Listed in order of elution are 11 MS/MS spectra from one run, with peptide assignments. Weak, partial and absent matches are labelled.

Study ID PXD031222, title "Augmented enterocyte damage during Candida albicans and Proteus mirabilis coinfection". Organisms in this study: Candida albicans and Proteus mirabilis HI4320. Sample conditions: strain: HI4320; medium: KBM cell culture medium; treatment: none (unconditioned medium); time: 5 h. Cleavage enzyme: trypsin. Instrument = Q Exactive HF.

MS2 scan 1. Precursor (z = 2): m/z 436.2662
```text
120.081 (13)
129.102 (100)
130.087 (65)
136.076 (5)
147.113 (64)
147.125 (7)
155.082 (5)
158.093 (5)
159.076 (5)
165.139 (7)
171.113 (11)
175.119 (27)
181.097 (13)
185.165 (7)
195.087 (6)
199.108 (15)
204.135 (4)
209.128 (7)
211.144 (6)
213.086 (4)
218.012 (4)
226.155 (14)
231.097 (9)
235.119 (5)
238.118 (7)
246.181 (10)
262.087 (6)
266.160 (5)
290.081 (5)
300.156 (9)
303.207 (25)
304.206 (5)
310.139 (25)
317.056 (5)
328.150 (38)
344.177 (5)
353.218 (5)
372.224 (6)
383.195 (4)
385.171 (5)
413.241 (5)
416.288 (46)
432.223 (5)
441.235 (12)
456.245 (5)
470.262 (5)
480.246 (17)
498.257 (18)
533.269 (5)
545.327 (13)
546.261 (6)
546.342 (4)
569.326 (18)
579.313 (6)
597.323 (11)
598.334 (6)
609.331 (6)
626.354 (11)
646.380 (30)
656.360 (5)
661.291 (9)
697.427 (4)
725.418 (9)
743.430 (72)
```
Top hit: KPTELGVK
Probability correct: 99%
Modified residues: none
Theoretical neutral mass: 870.5175 Da
Mass error: +0.4 ppm
Backbone bonds with an ion: 7 of 7
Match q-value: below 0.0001
Source protein: Periplasmic oligopeptide-binding protein OppA (oppA, B4EXB0)
Order not shown by the fragments: none
Fragment annotation: 129.102 y1-H2O; 743.430 y7; 130.087 y1-NH3; 147.113 y1; 416.288 y4; 328.150 int(PTE); 646.380 y6; 310.139 int(PTE-H2O); 303.207 y3; 569.326 b5; 498.257 int(PTELG); 199.108 int(PT); 226.155 b2; 181.097 int(PT-H2O); 545.327 y5; 441.235 int(PTEL); 626.354 b6; 171.113 int(LG); 597.323 int(PTELGV); 246.181 y2; 300.156 int(ELG); 231.097 int(TE); 725.418 b7; 209.128 b2-NH3; 372.224 y7++; 609.331 b6-NH3; 456.245 b4; 697.427 a7; 213.086 int(TE-H2O)

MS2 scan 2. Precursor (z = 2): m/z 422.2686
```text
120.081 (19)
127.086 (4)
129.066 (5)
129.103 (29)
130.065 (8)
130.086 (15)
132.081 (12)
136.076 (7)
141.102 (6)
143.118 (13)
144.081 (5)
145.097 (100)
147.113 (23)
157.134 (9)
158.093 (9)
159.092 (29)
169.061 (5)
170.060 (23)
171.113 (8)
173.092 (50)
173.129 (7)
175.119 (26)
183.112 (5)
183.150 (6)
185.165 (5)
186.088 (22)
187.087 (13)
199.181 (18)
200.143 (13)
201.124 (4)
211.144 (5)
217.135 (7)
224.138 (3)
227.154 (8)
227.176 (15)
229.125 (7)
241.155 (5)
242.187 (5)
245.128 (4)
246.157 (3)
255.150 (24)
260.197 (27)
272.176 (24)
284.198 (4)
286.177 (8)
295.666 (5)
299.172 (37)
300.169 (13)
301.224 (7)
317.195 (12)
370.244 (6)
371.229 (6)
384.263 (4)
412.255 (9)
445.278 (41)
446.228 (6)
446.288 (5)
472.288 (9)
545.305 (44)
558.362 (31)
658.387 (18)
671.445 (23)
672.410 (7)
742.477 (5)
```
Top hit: TALLGQLK
Probability correct: 99%
Modified residues: none
Theoretical neutral mass: 842.5226 Da
Mass error: +0.1 ppm
Backbone bonds with an ion: 6 of 7
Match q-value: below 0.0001
Source protein: Exported peptidase (PMI3180, B4F136)
Order not shown by the fragments: G5-Q6
Fragment annotation: 145.097 a2; 173.092 b2; 445.278 y4; 299.172 int(LGQ); 558.362 y5; 129.103 y1-H2O; 260.197 y2; 671.445 y6; 147.113 y1; 130.086 y1-NH3; 412.255 int(LLGQ); 286.177 b3; 371.229 y3-NH3; 370.244 y3-H2O; 242.187 y2-H2O; 742.477 y7; 284.198 int(LLG)

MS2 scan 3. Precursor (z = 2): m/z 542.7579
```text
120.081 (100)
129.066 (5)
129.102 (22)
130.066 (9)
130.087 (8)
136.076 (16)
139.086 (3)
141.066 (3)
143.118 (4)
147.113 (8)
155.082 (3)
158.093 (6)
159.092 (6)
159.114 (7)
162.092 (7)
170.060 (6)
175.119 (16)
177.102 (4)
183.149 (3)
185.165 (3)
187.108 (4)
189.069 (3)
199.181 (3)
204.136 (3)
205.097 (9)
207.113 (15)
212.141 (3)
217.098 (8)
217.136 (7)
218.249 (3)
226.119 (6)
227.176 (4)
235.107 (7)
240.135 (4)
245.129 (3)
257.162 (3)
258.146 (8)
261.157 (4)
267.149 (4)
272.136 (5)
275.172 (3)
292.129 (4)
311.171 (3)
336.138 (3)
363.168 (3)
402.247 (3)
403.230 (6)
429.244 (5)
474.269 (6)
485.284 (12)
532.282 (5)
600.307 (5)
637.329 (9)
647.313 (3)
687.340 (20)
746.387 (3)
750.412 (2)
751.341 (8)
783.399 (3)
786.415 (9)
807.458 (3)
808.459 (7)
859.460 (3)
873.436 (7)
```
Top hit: FSVSDM(+15.99)INR
Probability correct: 99%
Modified residues: oxidation on M6
Theoretical neutral mass: 1083.5019 Da
Mass error: -0.6 ppm
Backbone bonds with an ion: 4 of 8
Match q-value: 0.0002
Source protein: ATP-dependent 6-phosphofructokinase (pfkA, B4F159)
Order not shown by the fragments: F1-S2, S4-M6, I7-N8
Fragment annotation: 120.081 Imm-F; 687.340 y6-CH4SO; 175.119 y1; 207.113 a2; 485.284 y4-CH4SO; 786.415 y7-CH4SO; 751.341 y6; 217.098 b2-H2O; 235.107 b2; 158.093 y1-NH3; 600.307 y5-CH4SO; 272.136 y2-NH3; 402.247 y3
Looks chimeric with: FGMIYAGAQK (2+), giving 147.113 y1; 205.097 b2; 275.172 y2; 336.138 b3; 403.230 y4; 474.269 y5; 637.329 y6; 750.412 y7

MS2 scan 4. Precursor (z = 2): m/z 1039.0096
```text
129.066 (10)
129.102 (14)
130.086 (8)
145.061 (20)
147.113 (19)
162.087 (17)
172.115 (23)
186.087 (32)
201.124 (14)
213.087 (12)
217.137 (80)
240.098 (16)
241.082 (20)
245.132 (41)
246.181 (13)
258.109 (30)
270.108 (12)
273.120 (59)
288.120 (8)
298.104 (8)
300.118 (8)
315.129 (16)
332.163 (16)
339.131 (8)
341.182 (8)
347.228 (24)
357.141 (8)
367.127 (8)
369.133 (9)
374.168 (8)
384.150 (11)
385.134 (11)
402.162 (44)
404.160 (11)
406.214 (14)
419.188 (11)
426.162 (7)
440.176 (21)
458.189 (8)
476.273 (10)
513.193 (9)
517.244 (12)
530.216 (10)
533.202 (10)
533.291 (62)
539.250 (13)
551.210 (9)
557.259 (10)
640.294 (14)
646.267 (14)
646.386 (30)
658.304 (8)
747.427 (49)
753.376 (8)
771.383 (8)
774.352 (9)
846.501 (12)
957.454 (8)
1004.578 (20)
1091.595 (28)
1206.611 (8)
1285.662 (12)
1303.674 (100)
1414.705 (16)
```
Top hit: MISGQEQPDSGTVTLGETVK
Probability correct: 99%
Modified residues: none
Theoretical neutral mass: 2076.0045 Da
Mass error: +0.1 ppm
Backbone bonds with an ion: 15 of 19
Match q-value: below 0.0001
Source protein: Energy-dependent translational throttle protein EttA (ettA, B4EY48)
Order not shown by the fragments: M1-I2, G4-Q5, E6-Q7, G11-T12
Fragment annotation: 1303.674 y13; 217.137 a2; 533.291 y5; 273.120 int(SGQ); 747.427 y7; 402.162 int(SGQE); 245.132 b2; 186.087 int(GQ); 646.386 y6; 258.109 int(QE); 1091.595 y11; 347.228 y3; 145.061 int(SG); 1004.578 y10; 147.113 y1; 315.129 int(GQE); 332.163 b3; 1414.705 y14-NH3; 240.098 int(QE-H2O); 129.102 y1-H2O; 201.124 int(IS); 246.181 y2; 517.244 b5; 270.108 int(GET-H2O); 1285.662 y13-H2O; 846.501 y8; 213.087 int(PD); 476.273 y4; 557.259 int(PDSGTV); 774.352 b7; 1206.611 y12; 458.189 int(PDSGT); 300.118 int(PDS); 130.086 y1-NH3; 288.120 int(GET); 357.141 int(PDSG)

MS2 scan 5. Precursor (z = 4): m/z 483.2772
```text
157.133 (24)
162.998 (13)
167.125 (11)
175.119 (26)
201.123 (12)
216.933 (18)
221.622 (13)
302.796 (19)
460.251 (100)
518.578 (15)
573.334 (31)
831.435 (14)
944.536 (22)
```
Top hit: ALTAHHTVLISNVIGVER
Probability correct: 90%
Modified residues: none
Theoretical neutral mass: 1929.0796 Da
Mass error: +0.1 ppm
Backbone bonds with an ion: 5 of 17
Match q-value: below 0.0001
Source protein: Biosynthetic arginine decarboxylase (speA, B4F1A4)
Order not shown by the fragments: A1-V8, I10-V13, G15-E17
Fragment annotation: 460.251 y4; 573.334 y5; 175.119 y1; 157.133 a2; 944.536 b9; 831.435 b8; 221.622 y4-H2O++; 201.123 int(TV)

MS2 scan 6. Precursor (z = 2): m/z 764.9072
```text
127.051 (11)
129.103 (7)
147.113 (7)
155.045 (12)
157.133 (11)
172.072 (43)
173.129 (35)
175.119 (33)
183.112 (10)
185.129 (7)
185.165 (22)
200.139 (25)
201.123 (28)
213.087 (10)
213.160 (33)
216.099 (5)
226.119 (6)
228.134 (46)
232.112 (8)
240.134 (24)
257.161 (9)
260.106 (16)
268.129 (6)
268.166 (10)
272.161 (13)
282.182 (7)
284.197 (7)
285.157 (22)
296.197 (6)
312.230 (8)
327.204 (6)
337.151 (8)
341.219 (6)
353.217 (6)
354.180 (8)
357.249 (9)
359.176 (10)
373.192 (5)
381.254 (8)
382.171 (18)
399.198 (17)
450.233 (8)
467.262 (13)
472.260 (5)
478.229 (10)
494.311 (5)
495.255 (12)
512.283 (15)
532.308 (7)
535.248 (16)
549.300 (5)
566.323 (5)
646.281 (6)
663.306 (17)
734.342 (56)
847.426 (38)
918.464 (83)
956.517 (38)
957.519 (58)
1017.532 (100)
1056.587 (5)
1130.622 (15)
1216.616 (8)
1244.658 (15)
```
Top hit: GNINIVAIAQGSSER
Probability correct: 99%
Modified residues: none
Theoretical neutral mass: 1527.8005 Da
Mass error: -0.4 ppm
Backbone bonds with an ion: 11 of 14
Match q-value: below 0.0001
Source protein: Bifunctional aspartokinase/homoserine dehydrogenase (thrA, B1VJ39)
Order not shown by the fragments: G1-N2, S12-E14
Fragment annotation: 1017.532 y10; 918.464 y9; 734.342 y7; 228.134 int(NI); 172.072 b2; 847.426 y8; 213.160 int(IV); 175.119 y1; 200.139 int(NI-CO); 285.157 b3; 185.165 int(IV-CO); 382.171 b4-NH3; 399.198 b4; 663.306 y6; 535.248 y5; 1244.658 y12; 1130.622 y11; 512.283 b5; 155.045 b2-NH3; 495.255 b5-NH3; 157.133 int(AI-CO); 478.229 y4; 257.161 a3; 185.129 int(AI); 284.197 int(IVA); 327.204 int(NIV); 268.129 b3-NH3; 341.219 int(INI); 646.281 y6-NH3

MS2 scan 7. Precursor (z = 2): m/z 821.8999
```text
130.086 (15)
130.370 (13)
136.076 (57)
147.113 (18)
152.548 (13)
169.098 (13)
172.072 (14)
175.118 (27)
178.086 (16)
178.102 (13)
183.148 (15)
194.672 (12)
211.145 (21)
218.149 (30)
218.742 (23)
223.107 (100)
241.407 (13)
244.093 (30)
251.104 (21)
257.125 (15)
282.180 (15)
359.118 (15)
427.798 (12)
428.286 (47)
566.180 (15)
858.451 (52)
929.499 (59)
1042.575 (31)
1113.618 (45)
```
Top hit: NGDDGAALAGGVGLNWR
Probability correct: 90%
Modified residues: none
Theoretical neutral mass: 1641.7859 Da
Mass error: -0.4 ppm
Backbone bonds with an ion: 6 of 16
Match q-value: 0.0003
Source protein: Exported protein (PMI1739, B4EZ36)
Order not shown by the fragments: N1-G2, D3-A6, G10-W16
Fragment annotation: 929.499 y9; 858.451 y8; 1113.618 y11; 1042.575 y10; 244.093 int(DGA); 175.118 y1; 359.118 int(DDGA); 172.072 b2

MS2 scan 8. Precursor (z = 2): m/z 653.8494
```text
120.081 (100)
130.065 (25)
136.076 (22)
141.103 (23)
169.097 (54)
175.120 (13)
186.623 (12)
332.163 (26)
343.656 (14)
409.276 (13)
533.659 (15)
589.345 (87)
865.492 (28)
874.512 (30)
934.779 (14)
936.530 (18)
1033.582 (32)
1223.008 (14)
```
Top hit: WSPAYLPGIFR
Probability correct: 99%
Modified residues: none
Theoretical neutral mass: 1305.6870 Da
Mass error: -2.1 ppm
Backbone bonds with an ion: 5 of 10
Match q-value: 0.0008
Source protein: Cysteine synthase (cysM, B4EZR9)
Order not shown by the fragments: W1-S2, Y5-L6, P7-F10
Fragment annotation: 120.081 Imm-F; 589.345 y5; 169.097 int(PA); 1033.582 y9; 865.492 y7; 332.163 int(PAY); 141.103 int(PA-CO); 136.076 Imm-Y; 936.530 y8; 175.120 y1

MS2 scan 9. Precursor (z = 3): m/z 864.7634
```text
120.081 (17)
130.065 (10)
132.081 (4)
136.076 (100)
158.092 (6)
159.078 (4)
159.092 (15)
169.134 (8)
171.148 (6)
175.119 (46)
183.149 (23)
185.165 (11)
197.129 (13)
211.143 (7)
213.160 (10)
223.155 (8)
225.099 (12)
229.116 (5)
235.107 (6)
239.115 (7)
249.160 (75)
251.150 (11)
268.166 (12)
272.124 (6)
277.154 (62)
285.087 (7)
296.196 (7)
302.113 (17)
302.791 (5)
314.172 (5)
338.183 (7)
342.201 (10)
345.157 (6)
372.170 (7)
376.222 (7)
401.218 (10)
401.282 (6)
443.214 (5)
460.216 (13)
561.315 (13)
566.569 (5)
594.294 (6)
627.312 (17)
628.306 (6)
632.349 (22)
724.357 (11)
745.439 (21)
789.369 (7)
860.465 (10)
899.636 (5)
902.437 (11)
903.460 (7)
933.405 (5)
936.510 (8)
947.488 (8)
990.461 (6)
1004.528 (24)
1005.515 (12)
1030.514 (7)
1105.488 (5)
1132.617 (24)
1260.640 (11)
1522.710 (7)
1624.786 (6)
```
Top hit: YLVVDELHTFDGAQGSDLAC(+57.02)LIR
Probability correct: 99%
Modified residues: carbamidomethylation on C20
Theoretical neutral mass: 2591.2690 Da
Mass error: -0.2 ppm
Backbone bonds with an ion: 12 of 22
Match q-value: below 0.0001
Source protein: DNA helicase (PMI2478, B4EWU5)
Order not shown by the fragments: Y1-L2, V4-T9, F10-D11, G12-Q14
Fragment annotation: 136.076 Imm-Y; 249.160 a2; 277.154 b2; 175.119 y1; 1004.528 y9; 632.349 y5; 745.439 y6; 120.081 Imm-F; 561.315 y4; 251.150 int(LH); 1260.640 y12; 185.165 int(LV-CO); 213.160 int(LV); 860.465 y7; 223.155 int(LH-CO); 947.488 y8; 1522.710 y14; 239.115 int(HT); 376.222 b3; 158.092 y1-NH3; 401.282 y3; 345.157 int(LAC(+57.02)); 443.214 int(VVDE); 314.172 int(VVD); 229.116 int(DL)

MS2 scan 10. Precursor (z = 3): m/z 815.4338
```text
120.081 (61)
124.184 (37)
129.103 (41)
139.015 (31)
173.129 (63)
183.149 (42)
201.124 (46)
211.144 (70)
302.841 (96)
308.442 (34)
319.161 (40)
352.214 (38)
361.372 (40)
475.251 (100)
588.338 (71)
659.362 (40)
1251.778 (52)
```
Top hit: FGVPIIC(+57.02)TVIGEGGSGGALAIGVGDK
Probability correct: 60%
Fragment annotation: 475.251 y5; 588.338 y6; 120.081 Imm-F; 129.103 y1-H2O; 659.362 y7; 319.161 y3

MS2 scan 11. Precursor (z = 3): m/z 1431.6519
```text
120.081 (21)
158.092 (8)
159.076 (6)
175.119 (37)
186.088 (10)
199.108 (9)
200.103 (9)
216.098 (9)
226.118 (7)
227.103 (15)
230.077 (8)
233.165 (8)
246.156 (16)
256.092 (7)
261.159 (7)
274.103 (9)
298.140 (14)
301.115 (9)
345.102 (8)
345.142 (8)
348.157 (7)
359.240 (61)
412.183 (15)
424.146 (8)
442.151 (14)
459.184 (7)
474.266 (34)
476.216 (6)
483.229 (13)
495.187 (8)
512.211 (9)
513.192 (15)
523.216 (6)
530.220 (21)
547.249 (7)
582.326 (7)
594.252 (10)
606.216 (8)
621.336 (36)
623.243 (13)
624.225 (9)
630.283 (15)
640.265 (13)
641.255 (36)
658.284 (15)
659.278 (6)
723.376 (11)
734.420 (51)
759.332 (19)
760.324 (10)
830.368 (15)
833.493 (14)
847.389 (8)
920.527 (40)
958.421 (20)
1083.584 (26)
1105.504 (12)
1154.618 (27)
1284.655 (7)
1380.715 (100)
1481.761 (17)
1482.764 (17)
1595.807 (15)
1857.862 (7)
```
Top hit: GTDANAQPAGGEAFEAQFIEAMNDDFNTPEAYSVLFDLAR
Probability correct: 90%
Modified residues: none
Theoretical neutral mass: 4291.9280 Da
Mass error: +1.4 ppm
Backbone bonds with an ion: 19 of 39
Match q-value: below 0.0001
Source protein: Cysteine--tRNA ligase (cysS, B4F1M6)
Order not shown by the fragments: G1-T2, P8-F26, P29-E30
Fragment annotation: 1380.715 y12; 359.240 y3; 734.420 y6; 920.527 y8; 175.119 y1; 641.255 b7-NH3; 621.336 y5; 474.266 y4; 1154.618 y10; 1083.584 y9; 530.220 b6; 120.081 Imm-F; 1482.764 y13 isotope; 1481.761 y13; 246.156 y2; 1595.807 y14; 630.283 a7; 412.183 int(PAGGE); 513.192 b6-NH3; 658.284 b7; 227.103 int(PE); 833.493 y7; 442.151 b5-NH3; 298.140 int(PEA); 640.265 b7-H2O; 186.088 int(AN); 200.103 int(AQ); 301.115 int(DAN); 199.108 int(TP); 512.211 b6-H2O; 274.103 b3; 216.098 int(NT); 345.102 int(NDD); 230.077 int(ND); 233.165 int(FI-CO); 345.142 b4; 158.092 y1-NH3; 348.157 int(EAF); 459.184 b5; 226.118 int(QP); 261.159 int(FI); 256.092 b3-H2O; 1857.862 b19-H2O; 159.076 b2; 476.216 int(FEAQ)